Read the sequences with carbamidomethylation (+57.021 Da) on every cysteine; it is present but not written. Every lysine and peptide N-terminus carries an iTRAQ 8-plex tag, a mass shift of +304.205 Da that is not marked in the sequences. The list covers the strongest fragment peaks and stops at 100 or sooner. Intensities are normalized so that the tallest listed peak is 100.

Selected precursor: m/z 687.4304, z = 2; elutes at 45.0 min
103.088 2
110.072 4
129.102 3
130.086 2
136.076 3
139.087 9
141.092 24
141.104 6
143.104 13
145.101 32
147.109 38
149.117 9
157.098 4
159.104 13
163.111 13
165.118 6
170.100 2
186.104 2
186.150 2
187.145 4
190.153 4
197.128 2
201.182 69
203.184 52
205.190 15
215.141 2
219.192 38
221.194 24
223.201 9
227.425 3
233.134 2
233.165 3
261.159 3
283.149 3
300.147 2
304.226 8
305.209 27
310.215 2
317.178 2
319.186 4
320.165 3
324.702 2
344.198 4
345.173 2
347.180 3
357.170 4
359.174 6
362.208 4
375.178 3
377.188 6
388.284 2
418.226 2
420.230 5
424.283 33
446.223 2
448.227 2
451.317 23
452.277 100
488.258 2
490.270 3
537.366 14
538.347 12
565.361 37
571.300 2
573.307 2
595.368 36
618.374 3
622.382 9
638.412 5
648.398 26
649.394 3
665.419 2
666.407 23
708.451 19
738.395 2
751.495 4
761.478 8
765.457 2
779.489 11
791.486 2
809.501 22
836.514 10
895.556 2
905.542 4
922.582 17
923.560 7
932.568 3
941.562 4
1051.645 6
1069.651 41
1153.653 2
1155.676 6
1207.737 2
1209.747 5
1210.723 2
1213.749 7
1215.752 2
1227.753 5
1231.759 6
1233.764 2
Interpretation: FLTLGSK
Match confidence: possible, 50%
Lower-ranked matches: FITIGSK (possible, 50%)
The sequence fits with Ile and with Leu.
Measured neutral mass: 1372.846 Da
What each peak is (top candidate): {"y1": 451.317, "y2": 538.347, "y3": 595.368, "y4": 708.451, "y5": 809.501, "y6": 922.582, "b1": 452.277, "b2": 565.361, "b3": 666.407, "b4": 779.489, "b5": 836.514, "y5-H2O": 791.486, "b3-H2O": 648.398, "b4-H2O": 761.478, "b6-H2O": 905.542, "a1": 424.283, "a2": 537.366, "a3": 638.412, "a4": 751.495, "cleaved tag": 305.209}

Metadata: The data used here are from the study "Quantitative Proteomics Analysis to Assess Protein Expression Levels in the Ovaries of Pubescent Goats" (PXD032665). Source organism: Capra hircus. Sample details: strain: Anhui white goat; material: ovary; itraq mix: prepubertal and pubertal ovaries. Enzymatic digestion was performed using trypsin. The spectra were recorded on Q Exactive HF.